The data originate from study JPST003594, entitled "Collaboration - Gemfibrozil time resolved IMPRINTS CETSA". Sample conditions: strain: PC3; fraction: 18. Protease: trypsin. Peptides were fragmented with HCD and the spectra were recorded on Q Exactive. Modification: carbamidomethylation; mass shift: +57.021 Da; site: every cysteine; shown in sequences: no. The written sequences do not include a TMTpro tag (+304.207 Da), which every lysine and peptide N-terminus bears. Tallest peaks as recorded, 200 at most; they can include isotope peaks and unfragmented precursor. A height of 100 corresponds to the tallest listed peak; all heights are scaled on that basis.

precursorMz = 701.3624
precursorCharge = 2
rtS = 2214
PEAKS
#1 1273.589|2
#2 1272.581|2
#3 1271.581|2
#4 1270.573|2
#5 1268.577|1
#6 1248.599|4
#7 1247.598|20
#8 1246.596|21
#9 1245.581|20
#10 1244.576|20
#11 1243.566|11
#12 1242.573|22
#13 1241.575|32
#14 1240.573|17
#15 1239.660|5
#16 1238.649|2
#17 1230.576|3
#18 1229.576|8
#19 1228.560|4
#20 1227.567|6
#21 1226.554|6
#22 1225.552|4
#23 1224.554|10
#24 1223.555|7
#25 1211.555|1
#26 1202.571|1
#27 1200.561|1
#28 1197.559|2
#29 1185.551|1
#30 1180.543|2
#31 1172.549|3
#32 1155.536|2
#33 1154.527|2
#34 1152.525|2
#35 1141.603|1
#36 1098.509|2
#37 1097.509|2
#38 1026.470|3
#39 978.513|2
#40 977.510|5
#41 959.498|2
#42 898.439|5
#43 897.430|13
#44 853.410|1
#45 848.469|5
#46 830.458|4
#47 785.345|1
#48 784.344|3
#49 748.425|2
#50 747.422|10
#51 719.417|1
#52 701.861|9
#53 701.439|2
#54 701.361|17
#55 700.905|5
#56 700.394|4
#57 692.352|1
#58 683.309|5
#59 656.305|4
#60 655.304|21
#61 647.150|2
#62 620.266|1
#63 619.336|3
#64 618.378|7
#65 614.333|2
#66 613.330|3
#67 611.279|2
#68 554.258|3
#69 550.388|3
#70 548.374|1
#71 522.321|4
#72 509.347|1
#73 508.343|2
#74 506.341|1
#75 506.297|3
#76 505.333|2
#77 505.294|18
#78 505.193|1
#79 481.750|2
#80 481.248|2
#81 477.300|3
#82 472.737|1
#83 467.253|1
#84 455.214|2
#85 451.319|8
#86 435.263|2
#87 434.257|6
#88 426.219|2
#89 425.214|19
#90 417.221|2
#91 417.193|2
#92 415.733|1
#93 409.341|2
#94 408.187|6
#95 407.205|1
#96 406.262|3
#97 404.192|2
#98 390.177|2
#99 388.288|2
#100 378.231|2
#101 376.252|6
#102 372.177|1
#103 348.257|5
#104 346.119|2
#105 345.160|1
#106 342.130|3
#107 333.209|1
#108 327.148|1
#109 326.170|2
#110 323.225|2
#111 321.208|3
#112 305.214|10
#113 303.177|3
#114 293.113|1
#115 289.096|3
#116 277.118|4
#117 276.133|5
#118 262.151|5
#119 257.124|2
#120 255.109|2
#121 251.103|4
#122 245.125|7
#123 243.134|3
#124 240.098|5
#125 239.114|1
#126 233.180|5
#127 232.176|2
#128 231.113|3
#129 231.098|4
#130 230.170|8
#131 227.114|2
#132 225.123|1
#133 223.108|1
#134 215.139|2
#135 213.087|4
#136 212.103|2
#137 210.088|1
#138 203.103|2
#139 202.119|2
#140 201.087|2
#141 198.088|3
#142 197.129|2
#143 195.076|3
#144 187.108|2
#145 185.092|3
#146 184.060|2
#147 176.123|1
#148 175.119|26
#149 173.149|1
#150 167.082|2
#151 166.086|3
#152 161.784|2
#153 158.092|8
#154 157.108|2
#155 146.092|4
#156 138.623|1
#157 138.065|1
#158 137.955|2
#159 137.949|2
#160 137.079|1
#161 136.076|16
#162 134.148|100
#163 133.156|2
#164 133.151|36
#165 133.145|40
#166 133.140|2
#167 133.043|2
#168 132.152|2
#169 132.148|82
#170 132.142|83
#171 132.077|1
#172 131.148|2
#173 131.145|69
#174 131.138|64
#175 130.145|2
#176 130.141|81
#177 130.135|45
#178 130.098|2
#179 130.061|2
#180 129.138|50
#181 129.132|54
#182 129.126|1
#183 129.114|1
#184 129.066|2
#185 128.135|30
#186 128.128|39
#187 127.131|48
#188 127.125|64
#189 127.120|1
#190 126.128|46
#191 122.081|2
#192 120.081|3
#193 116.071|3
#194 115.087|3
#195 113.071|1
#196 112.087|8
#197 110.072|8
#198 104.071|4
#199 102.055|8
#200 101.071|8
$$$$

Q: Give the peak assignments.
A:
imm E: 102.055
imm R-NH3: 112.087
reporter ion: 126.128
reporter ion: 127.120
reporter ion: 127.125
reporter ion: 127.131
reporter ion: 128.128
reporter ion: 128.135
imm R: 129.114
reporter ion: 129.126
reporter ion: 129.132
reporter ion: 129.138
reporter ion: 130.135
reporter ion: 130.141
reporter ion: 130.145
reporter ion: 131.138
reporter ion: 131.145
reporter ion: 131.148
reporter ion: 132.142
reporter ion: 132.148
reporter ion: 132.152
reporter ion: 133.140
reporter ion: 133.145
reporter ion: 133.151
reporter ion: 133.156
reporter ion: 134.148
imm Y: 136.076
imm Y iso1: 137.079
y1-H2O: 157.108
y1-NH3: 158.092
y1: 175.119
y1 iso1: 176.123
y2-NH3: 245.125
y2: 262.151
whole tag: 305.214
a1: 348.257
int(EIE): 372.177
b1: 376.252
y3-H2O: 407.205
y3-NH3: 408.187
y3: 425.214
y3 iso1: 426.219
a2: 477.300
b2: 505.294
b2 iso1: 506.297
y4: 554.258
b3: 618.378
y5: 655.304
y5 iso1: 656.305
precursor-H2O 2+: 692.352
precursor 2+: 701.361
precursor 2+ iso1: 701.861
b4: 747.422
b4 iso1: 748.425
y6: 784.344
y6 iso1: 785.345
b5-H2O: 830.458
b5: 848.469
y7: 897.430
y7 iso1: 898.439
b6-H2O: 959.498
b6: 977.510
b6 iso1: 978.513
y8: 1026.470

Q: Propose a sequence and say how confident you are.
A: AEIETEYSR
Conf.: 0.99
Other possibilities: n/a

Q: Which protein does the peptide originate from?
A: SLIT-ROBO Rho GTPase-activating protein 1 (SRGAP1, Q7Z6B7), residues 57 to 65.

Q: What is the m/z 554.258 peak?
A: m/z 554.258 is y4: the last 4 residues (EYSR), charge 1+.

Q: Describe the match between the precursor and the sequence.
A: Referenced to the computed m/z of 701.3627, the error is -0.4 ppm.